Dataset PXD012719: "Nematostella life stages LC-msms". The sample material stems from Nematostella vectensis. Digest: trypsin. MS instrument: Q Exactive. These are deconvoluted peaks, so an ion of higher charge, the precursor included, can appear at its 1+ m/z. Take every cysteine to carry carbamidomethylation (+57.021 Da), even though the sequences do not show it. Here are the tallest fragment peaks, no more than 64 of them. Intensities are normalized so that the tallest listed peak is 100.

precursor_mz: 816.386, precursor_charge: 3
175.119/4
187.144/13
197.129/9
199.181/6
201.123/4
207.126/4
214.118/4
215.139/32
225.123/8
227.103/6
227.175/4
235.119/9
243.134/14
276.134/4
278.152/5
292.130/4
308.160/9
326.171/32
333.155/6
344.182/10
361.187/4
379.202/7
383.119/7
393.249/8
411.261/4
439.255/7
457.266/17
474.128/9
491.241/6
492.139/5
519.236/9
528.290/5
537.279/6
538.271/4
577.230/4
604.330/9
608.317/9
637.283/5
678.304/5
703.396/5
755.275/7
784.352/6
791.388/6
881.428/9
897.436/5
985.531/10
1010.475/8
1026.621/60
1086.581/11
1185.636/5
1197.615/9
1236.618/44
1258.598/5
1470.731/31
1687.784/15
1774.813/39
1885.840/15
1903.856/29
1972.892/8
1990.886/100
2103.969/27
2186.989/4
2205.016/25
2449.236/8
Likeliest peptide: ELTLSESGCPHPLELFEETMK [very high, 99%]
Bond coverage: 13 of 20 | From protein: Uncharacterized protein (NEMVEDRAFT_v1g163219, A7RVM1) | Residues: 93-113 | Protein's organism: Nematostella vectensis | Precursor neutral mass: 2446.136 Da
Assignments: 1990.89 y17, 1236.62 y10, 1774.81 y15, 215.14 a2, 326.17 b3-18, 1470.73 y12, 1903.86 y16, 2103.97 y18, 2205.02 y19, 457.27 b4, 1687.78 y14, 1885.84 y16-18, 243.13 b2, 344.18 b3, 235.12 PH internal, 1972.89 y17-18, 225.12 b2-18, 379.20 y3, 439.26 b4-18, 784.35 y6, 897.44 y7, 278.15 y2, 637.28 y5, 201.12 LS internal, 361.19 y3-18, 207.13 PH-28 internal